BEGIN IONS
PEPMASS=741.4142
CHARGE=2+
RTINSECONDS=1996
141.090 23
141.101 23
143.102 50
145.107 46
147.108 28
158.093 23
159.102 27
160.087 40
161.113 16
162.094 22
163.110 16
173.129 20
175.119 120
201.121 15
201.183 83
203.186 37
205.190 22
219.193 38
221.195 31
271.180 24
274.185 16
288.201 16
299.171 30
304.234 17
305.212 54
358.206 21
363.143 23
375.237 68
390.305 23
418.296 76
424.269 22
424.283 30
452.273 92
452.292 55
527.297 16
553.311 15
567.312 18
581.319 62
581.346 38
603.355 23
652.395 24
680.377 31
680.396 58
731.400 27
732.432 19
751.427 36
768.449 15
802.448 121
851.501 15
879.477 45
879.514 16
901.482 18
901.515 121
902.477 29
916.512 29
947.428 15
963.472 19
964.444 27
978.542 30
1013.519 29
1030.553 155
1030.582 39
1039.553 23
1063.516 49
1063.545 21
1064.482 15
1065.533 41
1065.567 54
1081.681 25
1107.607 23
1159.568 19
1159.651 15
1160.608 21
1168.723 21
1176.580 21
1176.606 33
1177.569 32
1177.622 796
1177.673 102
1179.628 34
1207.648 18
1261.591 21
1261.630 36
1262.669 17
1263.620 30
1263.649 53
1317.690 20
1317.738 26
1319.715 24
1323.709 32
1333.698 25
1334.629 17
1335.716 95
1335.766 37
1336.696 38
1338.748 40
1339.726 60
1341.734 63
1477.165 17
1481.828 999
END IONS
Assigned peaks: 175.119 y1 | 288.201 y2 | 375.237 y3 | 603.355 y5 | 731.400 y6 | 802.448 y7 | 901.515 y8 | 1030.553 y9 | 452.273 b1 | 581.319 b2 | 680.396 b3 | 751.427 b4 | 879.477 b5 | 978.542 b6 | 1107.607 b7 | 158.093 y1-17 | 271.180 y2-17 | 358.206 y3-17 | 1013.519 y9-17 | 1176.606 b8-18 | 1177.622 b8-17 | 424.283 a1 | 652.395 a3 | 1481.828 prec | 299.171 VAQ internal | 305.212 tag ion
Suggested sequence: (itraq8)-FEVAQVESLR
Confidence in the match: confident
Alternative assignments: none close
Mods: an iTRAQ 8-plex tag on the N-terminus
Molecular formula: C59[13C]7H108N17[15N]O20
Mass error: -3.6 ppm
Matched intensity: 57%
Cleavages seen: 9 of 9
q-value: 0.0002
Protein: Nucleoprotein TPR (Tpr, F6ZDS4)
Position in protein: 1288-1297
Taxon: Mus musculus
Neutral mass: 1480.814 Da

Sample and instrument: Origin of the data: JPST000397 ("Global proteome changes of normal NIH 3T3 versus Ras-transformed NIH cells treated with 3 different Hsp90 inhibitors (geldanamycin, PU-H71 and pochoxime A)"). Species of origin: Mus musculus. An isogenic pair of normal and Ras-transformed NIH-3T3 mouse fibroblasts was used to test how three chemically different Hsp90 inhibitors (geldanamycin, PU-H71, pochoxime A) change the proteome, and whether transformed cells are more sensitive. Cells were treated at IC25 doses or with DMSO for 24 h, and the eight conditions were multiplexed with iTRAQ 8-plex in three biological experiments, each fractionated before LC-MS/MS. Sample conditions: material: cultured fibroblast cells; time: 24 h treatment; medium: DMEM with 10% fetal bovine serum; mixed in run: normal NIH-3T3 and Ras-transformed NIH-3T3 cells treated with vehicle (DMSO), geldanamycin, PU-H71 or pochoxime A. The sample was digested using trypsin. Note that the instrument was TripleTOF 5600.